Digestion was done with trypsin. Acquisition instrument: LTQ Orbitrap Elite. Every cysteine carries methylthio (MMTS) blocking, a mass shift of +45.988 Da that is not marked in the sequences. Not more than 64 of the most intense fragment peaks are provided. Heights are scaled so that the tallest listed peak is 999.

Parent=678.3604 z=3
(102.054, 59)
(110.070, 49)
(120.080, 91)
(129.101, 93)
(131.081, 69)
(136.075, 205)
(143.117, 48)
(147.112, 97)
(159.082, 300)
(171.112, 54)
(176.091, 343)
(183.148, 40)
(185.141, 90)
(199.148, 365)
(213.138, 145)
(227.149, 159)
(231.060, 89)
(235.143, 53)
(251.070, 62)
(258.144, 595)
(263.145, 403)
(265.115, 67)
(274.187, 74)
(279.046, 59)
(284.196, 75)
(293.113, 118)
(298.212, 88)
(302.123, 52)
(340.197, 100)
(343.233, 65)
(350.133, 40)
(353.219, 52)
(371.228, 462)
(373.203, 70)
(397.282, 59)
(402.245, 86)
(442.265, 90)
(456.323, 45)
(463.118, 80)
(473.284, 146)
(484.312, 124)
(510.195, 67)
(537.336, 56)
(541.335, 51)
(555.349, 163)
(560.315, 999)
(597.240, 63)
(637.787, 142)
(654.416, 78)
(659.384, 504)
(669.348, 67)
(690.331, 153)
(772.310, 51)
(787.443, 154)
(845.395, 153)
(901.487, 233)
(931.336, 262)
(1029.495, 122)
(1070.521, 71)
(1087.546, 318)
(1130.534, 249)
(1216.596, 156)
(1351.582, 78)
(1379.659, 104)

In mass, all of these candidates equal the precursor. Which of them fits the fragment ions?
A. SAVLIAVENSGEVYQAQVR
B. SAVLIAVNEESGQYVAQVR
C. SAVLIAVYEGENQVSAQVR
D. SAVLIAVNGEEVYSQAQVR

Which one? C, SAVLIAVYEGENQVSAQVR. Matched b and y ion counts: 10 for A, 10 for B, 16 for C and 10 for D.

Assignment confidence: 99%
Fragment assignments: 274.187 (y2), 402.245 (y3), 473.284 (y4), 560.315 (y5), 659.384 (y6), 787.443 (y7), 901.487 (y8), 1087.546 (y10), 1216.596 (y11), 1379.659 (y12), 690.331 (y12++), 258.144 (b3), 371.228 (b4), 484.312 (b5), 555.349 (b6), 654.416 (b7), 1070.521 (y10-NH3), 353.219 (b4-H2O), 537.336 (b6-H2O), 131.081 (a2), 343.233 (a4), 143.117 (internal AV-CO), 171.112 (internal AV), 284.196 (internal AVL), 293.113 (internal YE), 298.212 (internal LIA), 350.133 (internal YEG), 397.282 (internal AVLI), 102.054 (imm E), 136.075 (imm Y)